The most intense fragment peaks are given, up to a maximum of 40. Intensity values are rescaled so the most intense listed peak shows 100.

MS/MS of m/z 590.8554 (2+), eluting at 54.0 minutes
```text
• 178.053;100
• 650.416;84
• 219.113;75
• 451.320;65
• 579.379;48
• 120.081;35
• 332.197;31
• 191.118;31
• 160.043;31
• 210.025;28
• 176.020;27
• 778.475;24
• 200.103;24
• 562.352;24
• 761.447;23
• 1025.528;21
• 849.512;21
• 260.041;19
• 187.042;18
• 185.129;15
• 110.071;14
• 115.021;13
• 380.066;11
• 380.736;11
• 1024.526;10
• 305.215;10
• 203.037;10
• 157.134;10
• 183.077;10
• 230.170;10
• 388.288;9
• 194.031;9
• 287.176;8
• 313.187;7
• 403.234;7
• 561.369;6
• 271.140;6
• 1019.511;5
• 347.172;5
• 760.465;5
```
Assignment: FALAQAQK(tmtpro)
Match confidence: very high
Next best: none in contention
Modifications: a TMTpro tag on K8
Elemental formula: C48[13C]7H90N12[15N]2O14
Theoretical neutral mass: 1179.6936 Da
Precursor error: +2.2 ppm
Explained intensity: 60%
Cleavages seen: 6 of 7
Measured neutral mass: 1179.696 Da
Order taken from the database: F1-A2
Peaks accounted for:
```text
• 178.053;100 = unassigned
• 650.416;84 = y3
• 219.113;75 = b2
• 451.320;65 = y1
• 579.379;48 = y2
• 120.081;35 = imm. F
• 332.197;31 = b3
• 191.118;31 = a2
• 160.043;31 = unassigned
• 210.025;28 = unassigned
• 176.020;27 = unassigned
• 778.475;24 = y4
• 200.103;24 = internal-AQ
• 562.352;24 = y2-NH3
• 761.447;23 = y4-NH3
• 1025.528;21 = unassigned
• 849.512;21 = y5
• 260.041;19 = unassigned
• 187.042;18 = unassigned
• 185.129;15 = internal-AL
• 110.071;14 = unassigned
• 115.021;13 = unassigned
• 380.066;11 = unassigned
• 380.736;11 = unassigned
• 1024.526;10 = unassigned
• 305.215;10 = whole tag
• 203.037;10 = unassigned
• 157.134;10 = internal-AL-CO
• 183.077;10 = unassigned
• 230.170;10 = unassigned
• 388.288;9 = unassigned
• 194.031;9 = unassigned
• 287.176;8 = unassigned
• 313.187;7 = internal-LAQ
• 403.234;7 = b4
• 561.369;6 = y2-H2O
• 271.140;6 = internal-AQA
• 1019.511;5 = unassigned
• 347.172;5 = unassigned
• 760.465;5 = y4-H2O
```

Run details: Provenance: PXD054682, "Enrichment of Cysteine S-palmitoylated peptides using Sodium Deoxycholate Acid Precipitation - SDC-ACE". The study's record names Acyrthosiphon pisum and Mus musculus. Sample details: material: tissue membrane protein fraction (pooled TMT mix of six tissues); tmt channels: kidney, heart, brain, liver, brown adipose tissue, white adipose tissue (2 replicates each), tissue mixture; extract: SDC-ACE enriched de-palmitoylated peptides; method: TMTpro labelling, high pH RP fractionation, Orbitrap Exploris 480, HCD; fraction: high pH fraction 04. The protease here was trypsin. Peptides were fragmented with HCD.